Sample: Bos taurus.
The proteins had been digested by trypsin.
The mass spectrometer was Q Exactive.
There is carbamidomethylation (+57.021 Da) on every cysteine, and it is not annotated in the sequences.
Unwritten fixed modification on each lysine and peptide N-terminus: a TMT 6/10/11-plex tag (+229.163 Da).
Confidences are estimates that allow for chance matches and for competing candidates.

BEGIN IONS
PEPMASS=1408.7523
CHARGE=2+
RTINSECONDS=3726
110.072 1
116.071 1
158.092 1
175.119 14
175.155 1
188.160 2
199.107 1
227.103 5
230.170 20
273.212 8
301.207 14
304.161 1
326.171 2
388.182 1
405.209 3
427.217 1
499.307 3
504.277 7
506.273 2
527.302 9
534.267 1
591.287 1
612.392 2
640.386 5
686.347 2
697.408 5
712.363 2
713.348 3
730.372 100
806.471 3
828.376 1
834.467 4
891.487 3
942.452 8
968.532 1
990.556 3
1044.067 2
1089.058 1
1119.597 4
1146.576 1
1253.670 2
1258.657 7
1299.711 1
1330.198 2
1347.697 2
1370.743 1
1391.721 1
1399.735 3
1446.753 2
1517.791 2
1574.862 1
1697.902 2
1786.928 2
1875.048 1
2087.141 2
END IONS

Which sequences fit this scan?
APELGHGVEGGNVAKPDPEVTER
Assignment confidence: 99%

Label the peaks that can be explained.
110.072 → imm. H
158.092 → y1-NH3+
175.119 → y1+
199.107 → int(PE-CO)
227.103 → int(PE)
230.170 → cleaved tag
273.212 → a1+
301.207 → b1+
304.161 → y2+
326.171 → int(PEV)
388.182 → y3-NH3+
405.209 → y3+
427.217 → int(PEVT)
499.307 → a3+
504.277 → y4+
527.302 → b3+
534.267 → int(PELGH)
591.287 → int(PELGHG)
612.392 → a4+
640.386 → b4+
697.408 → b5+
712.363 → y6-H2O+
713.348 → y6-NH3+
730.372 → y6+
806.471 → a6+
828.376 → y7-NH3+
834.467 → b6+
891.487 → b7+
942.452 → y8+
990.556 → b8+
1044.067 → b17++
1089.058 → y19++
1119.597 → b9+
1258.657 → y22++
1299.711 → y9+
1370.743 → y10+
1399.735 → p-H2O++
1446.753 → b13+
1517.791 → b14+
1697.902 → y14+
1875.048 → b15+
2087.141 → b17+

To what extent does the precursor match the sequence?
Error in ppm: +1.1 (calculated m/z 1408.7508).

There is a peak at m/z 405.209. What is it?
The peak at m/z 405.209 is y3+: the last 3 residues (TER), charge 1+.

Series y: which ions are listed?
y1, y2, y3, y4, y6, y8, y9, y10, y14, y19 and y22.

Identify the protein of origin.
Hemopexin (HPX, Q3SZV7), residues 29 to 51.